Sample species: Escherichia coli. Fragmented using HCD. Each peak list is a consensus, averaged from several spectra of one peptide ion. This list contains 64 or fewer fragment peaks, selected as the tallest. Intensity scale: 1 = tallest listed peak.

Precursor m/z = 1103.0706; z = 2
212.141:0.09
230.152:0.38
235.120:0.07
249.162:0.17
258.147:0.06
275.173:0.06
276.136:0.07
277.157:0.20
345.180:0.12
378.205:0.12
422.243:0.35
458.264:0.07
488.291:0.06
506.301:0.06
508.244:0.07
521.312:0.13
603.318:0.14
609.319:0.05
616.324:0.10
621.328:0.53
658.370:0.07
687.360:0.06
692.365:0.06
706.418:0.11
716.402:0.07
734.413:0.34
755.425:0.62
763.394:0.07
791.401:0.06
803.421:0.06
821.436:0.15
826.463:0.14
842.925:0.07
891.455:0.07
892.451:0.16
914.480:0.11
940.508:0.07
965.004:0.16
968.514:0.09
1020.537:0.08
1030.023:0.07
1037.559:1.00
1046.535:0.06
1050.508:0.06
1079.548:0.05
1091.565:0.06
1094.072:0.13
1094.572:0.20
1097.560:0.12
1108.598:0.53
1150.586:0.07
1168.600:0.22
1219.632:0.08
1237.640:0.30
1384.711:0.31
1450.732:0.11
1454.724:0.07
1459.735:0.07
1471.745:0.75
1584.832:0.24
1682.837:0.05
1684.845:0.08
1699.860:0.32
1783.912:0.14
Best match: IYTKDISFEAPNAPHVFQK (confidence 99%)
Chemical formula: C103H153N25O29 | Theoretical neutral mass: 2204.1266 Da | Share of listed intensity explained: 92% | Cleavages seen: 18 of 18 | Organism: Escherichia coli
Peak annotations: 275.173: y2; 422.243: y3; 521.312: y4; 658.370: y5; 755.425: y6; 826.463: y7; 940.508: y8; 1037.559: y9; 1108.598: y10; 1237.640: y11; 1384.711: y12; 1471.745: y13; 1584.832: y14; 1699.860: y15; 914.480: y16^2; 965.004: y17^2; 1046.535: y18^2; 277.157: b2; 378.205: b3; 506.301: b4; 621.328: b5; 734.413: b6; 968.514: b8; 1097.560: b9; 1168.600: b10; 1450.732: b13; 1684.845: b15; 842.925: b15^2; 1783.912: b16; 1030.023: b18^2; 258.147: y2-NH3; 1020.537: y9-NH3; 1091.565: y10-NH3; 1219.632: y11-H2O; 1454.724: y13-NH3; 1682.837: y15-NH3; 488.291: b4-H2O; 603.318: b5-H2O; 716.402: b6-H2O; 1079.548: b9-H2O; 1150.586: b10-H2O; 249.162: a2; 706.418: a6; 1094.072: parent-H2O^2; 1094.572: parent-NH3^2; 212.141: internal-TK-H2O; 230.152: internal-TK; 235.120: internal-PH; 276.136: internal-FQ; 345.180: internal-TKD; 458.264: internal-TKDI; 508.244: internal-YTKD; 609.319: internal-PHVFQ; 616.324: internal-PNAPHV